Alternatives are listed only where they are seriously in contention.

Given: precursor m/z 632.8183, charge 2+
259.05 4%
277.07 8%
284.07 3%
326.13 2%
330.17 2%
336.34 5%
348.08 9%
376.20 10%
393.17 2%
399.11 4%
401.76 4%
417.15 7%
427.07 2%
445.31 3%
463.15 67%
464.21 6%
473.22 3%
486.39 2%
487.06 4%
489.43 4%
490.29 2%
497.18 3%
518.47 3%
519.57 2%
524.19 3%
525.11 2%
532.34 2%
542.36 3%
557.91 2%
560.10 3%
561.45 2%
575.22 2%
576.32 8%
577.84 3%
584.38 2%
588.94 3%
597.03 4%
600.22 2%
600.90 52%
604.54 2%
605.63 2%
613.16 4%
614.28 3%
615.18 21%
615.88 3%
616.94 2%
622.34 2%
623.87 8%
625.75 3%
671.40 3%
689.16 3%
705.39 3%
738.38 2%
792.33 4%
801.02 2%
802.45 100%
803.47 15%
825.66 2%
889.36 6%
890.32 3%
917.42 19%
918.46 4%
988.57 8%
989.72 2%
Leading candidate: M[+15.9949]EADPELSK[+229.1629]
Estimated confidence: firm, 99%
Chemical formula: C50[13C]4H90N11[15N]O20S
Theoretical neutral mass: 1263.6220 Da
Mass error: +0.1 ppm
Share of listed intensity explained: 59%
Bonds covered: 6 of 8
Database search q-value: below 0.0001
Neutral mass: 1263.622 Da
Order not fixed by the main ion series: M1-E2, L7-S8
Peak annotations:
mz,ion
259.05,b2-H2O
277.07,b2
348.08,b3
376.20,y1
445.31,y2-H2O
463.15,b4
464.21,b4 M+1
560.10,b5
576.32,y3
689.16,b6
705.39,y4
802.45,y5
803.47,y5 M+1
889.36,b8
890.32,b8 M+1
917.42,y6
918.46,y6 M+1
988.57,y7
989.72,y7 M+1

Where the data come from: The sample comes from Homo sapiens. Conditions of this sample: strain: SH-SY5Y; material: cell lysate; extract: streptavidin enrichment of probe-labelled proteins. enzyme=trypsin. Fragment spectra were generated by CID and measured on Orbitrap Fusion Lumos. Fragment tolerance: 0.5 m/z.